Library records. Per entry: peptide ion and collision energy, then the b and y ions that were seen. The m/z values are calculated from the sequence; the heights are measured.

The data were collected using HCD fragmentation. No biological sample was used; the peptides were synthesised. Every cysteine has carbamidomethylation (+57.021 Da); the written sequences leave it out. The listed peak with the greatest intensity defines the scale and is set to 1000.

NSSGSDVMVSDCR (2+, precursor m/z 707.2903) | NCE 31
```
175.119 ... 120 <y1>
202.082 ... 450 <b2>
289.114 ... 50 <b3>
335.150 ... 650 <y2>
433.168 ... 50 <b5>
450.177 ... 90 <y3>
537.209 ... 610 <y4>
548.195 ... 90 <b6>
636.277 ... 570 <y5>
647.263 ... 40 <b7>
767.317 ... 1000 <y6>
866.386 ... 360 <y7>
981.413 ... 360 <y8>
1068.445 ... 230 <y9>
1125.466 ... 520 <y10>
1212.498 ... 500 <y11>
1299.530 ... 40 <y12>
```

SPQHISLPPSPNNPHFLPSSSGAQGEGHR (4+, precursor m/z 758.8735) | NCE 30
```
175.119 ... 179 <y1>
185.092 ... 51 <b2>
278.135 ... 26 <y5^2+>
342.165 ... 51 <y6^2+>
369.199 ... 231 <y3>
377.683 ... 77 <y7^2+>
406.194 ... 154 <y8^2+>
430.735 ... 205 <b8^2+>
449.710 ... 51 <y9^2+>
450.210 ... 256 <b4>
498.242 ... 77 <y4>
555.263 ... 1000 <y5>
563.294 ... 333 <b5>
585.268 ... 231 <y12^2+>
650.326 ... 231 <b6>
663.649 ... 51 <y19^3+>
683.322 ... 436 <y6>
741.371 ... 179 <b21^3+>
754.359 ... 154 <y7>
757.361 ... 461 <y22^3+>
763.410 ... 692 <b7>
811.381 ... 205 <y8>
832.400 ... 205 <y16^2+>
898.413 ... 179 <y9>
932.479 ... 231 <b17^2+>
994.970 ... 205 <y19^2+>
1072.477 ... 77 <y11>
1087.012 ... 256 <y21^2+>
1135.538 ... 128 <y22^2+>
1169.529 ... 385 <y12>
1282.613 ... 51 <y13>
```

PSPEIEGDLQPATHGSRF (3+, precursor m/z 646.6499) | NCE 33
```
166.086 ... 20 <y1>
185.092 ... 190 <b2>
302.154 ... 70 <y5^2+>
322.187 ... 20 <y2>
352.677 ... 70 <y6^2+>
388.196 ... 30 <y7^2+>
409.219 ... 30 <y3>
411.187 ... 110 <b4>
436.722 ... 390 <y8^2+>
466.241 ... 200 <y4>
500.752 ... 10 <y9^2+>
524.271 ... 60 <b5>
557.294 ... 40 <y10^2+>
603.300 ... 190 <y5>
614.807 ... 20 <y11^2+>
643.318 ... 110 <y12^2+>
653.314 ... 30 <b6>
704.347 ... 180 <y6>
707.839 ... 120 <y13^2+>
710.336 ... 10 <b7>
764.381 ... 140 <y14^2+>
775.385 ... 90 <y7>
825.362 ... 120 <b8>
828.902 ... 40 <y15^2+>
872.437 ... 1000 <y8>
877.429 ... 70 <y16^2+>
920.945 ... 20 <y17^2+>
938.447 ... 20 <b9>
1000.496 ... 90 <y9>
1066.505 ... 10 <b10>
1113.580 ... 40 <y10>
1228.607 ... 20 <y11>
1285.628 ... 60 <y12>
1414.671 ... 40 <y13>
1527.755 ... 10 <y14>
```

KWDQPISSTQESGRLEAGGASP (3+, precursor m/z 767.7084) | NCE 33
```
116.071 ... 1000 <y1>
203.103 ... 420 <y2>
315.182 ... 30 <b2>
384.706 ... 20 <b6^2+>
430.208 ... 100 <b3>
558.267 ... 110 <b4>
655.320 ... 20 <b5>
800.889 ... 30 <b14^2+>
855.436 ... 40 <b7>
857.431 ... 40 <b15^2+>
914.469 ... 30 <y10>
921.953 ... 70 <b16^2+>
942.468 ... 30 <b8>
957.471 ... 30 <b17^2+>
985.982 ... 20 <b18^2+>
1001.501 ... 20 <y11>
1014.493 ... 150 <b19^2+>
1050.011 ... 100 <b20^2+>
1093.527 ... 60 <b21^2+>
```

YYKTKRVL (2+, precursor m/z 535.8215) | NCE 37
```
308.711 ... 10 <y5^2+>
327.134 ... 30 <b2>
372.758 ... 190 <y6^2+>
387.271 ... 70 <y3>
420.740 ... 20 <b6^2+>
454.290 ... 190 <y7^2+>
515.366 ... 240 <y4>
556.277 ... 20 <b4>
616.414 ... 1000 <y5>
744.509 ... 930 <y6>
907.572 ... 230 <y7>
```

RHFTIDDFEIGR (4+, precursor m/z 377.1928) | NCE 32
```
173.116 ... 40 <y3^2+>
175.119 ... 330 <y1>
221.121 ... 60 <b3^2+>
232.140 ... 750 <y2>
271.645 ... 250 <b4^2+>
294.167 ... 230 <b2>
328.187 ... 70 <b5^2+>
345.224 ... 1000 <y3>
385.701 ... 270 <b6^2+>
441.236 ... 190 <b3>
443.214 ... 390 <b7^2+>
474.267 ... 320 <y4>
542.283 ... 480 <b4>
655.367 ... 80 <b5>
770.394 ... 130 <b6>
885.421 ... 560 <b7>
1032.490 ... 20 <b8>
```

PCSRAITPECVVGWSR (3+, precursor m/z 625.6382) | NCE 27
```
175.119 ... 105 <y1>
258.091 ... 53 <b2>
343.176 ... 105 <b6^2+>
393.700 ... 368 <b7^2+>
432.213 ... 105 <y7^2+>
442.226 ... 53 <b8^2+>
448.230 ... 105 <y3>
505.252 ... 895 <y4>
506.748 ... 316 <b9^2+>
545.261 ... 579 <y9^2+>
586.763 ... 631 <b10^2+>
595.785 ... 53 <y10^2+>
604.320 ... 1000 <y5>
636.297 ... 368 <b11^2+>
685.345 ... 211 <b6>
685.831 ... 105 <b12^2+>
703.389 ... 368 <y6>
786.393 ... 526 <b7>
809.412 ... 211 <y14^2+>
863.419 ... 421 <y7>
889.427 ... 316 <y15^2+>
992.462 ... 105 <y8>
1012.488 ... 211 <b9>
1089.515 ... 316 <y9>
1172.519 ... 53 <b10>
```

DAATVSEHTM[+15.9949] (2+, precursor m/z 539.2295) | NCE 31
```
166.053 ... 270 <y1>
187.071 ... 1000 <b2>
258.108 ... 420 <b3>
267.101 ... 110 <y2>
359.156 ... 220 <b4>
360.155 ... 80 <y6^2+>
404.160 ... 210 <y3>
410.679 ... 40 <y7^2+>
446.197 ... 40 <y8^2+>
458.225 ... 20 <b5>
533.202 ... 80 <y4>
620.234 ... 900 <y5>
719.303 ... 650 <y6>
820.351 ... 640 <y7>
891.388 ... 320 <y8>
```